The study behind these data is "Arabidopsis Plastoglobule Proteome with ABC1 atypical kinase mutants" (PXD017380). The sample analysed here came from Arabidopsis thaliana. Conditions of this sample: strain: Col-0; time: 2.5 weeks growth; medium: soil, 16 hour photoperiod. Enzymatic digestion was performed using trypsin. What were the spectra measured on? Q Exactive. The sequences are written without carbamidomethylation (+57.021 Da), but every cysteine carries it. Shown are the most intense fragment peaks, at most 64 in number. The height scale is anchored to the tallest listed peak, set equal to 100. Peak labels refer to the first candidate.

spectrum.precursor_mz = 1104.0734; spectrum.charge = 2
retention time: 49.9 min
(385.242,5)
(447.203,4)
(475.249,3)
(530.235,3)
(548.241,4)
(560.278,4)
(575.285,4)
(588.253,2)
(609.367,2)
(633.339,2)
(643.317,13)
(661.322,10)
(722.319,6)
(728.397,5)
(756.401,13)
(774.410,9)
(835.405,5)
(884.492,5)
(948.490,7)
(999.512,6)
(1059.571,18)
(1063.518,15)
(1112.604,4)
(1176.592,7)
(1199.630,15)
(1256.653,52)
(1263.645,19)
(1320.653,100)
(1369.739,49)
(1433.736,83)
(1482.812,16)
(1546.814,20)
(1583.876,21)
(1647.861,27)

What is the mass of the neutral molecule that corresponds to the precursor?
With 1.00728 as the proton mass, (m/z − 1.00728) × 2 = 2206.132 Da.

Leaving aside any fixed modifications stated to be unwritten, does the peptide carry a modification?
Yes, the peptide bears oxidation on M5 and oxidation on M15.

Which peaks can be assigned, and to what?
| m/z | ion |
|---|---|
| 575.285 | y5 |
| 722.319 | y6 |
| 835.405 | y7 |
| 948.490 | y8 |
| 1063.518 | y9 |
| 1176.592 | y10 |
| 1263.645 | y11 |
| 1320.653 | y12 |
| 1433.736 | y13 |
| 1546.814 | y14 |
| 1647.861 | y15 |
| 560.278 | b5 |
| 661.322 | b6 |
| 774.410 | b7 |
| 884.492 | y8-64 |
| 999.512 | y9-64 |
| 1112.604 | y10-64 |
| 1199.630 | y11-64 |
| 1256.653 | y12-64 |
| 1369.739 | y13-64 |
| 1583.876 | y15-64 |
| 643.317 | b6-18 |
| 756.401 | b7-18 |

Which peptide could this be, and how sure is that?
LADIM[Oxidation]TILGSIDIIM[Oxidation]GEVDR (prob. 99%)

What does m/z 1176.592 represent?
At m/z 1176.592 the ion is y10, which denotes the last 10 residues (IDIIMGEVDR), charge 1+.

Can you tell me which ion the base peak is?
m/z 1320.653 is due to y12, that is, the last 12 residues (GSIDIIMGEVDR), charge 1+.

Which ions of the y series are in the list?
y5, y6, y7, y8, y9, y10, y11, y12, y13, y14 and y15.

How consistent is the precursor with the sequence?
Theoretical m/z 1104.0685; mass error +4.4 ppm.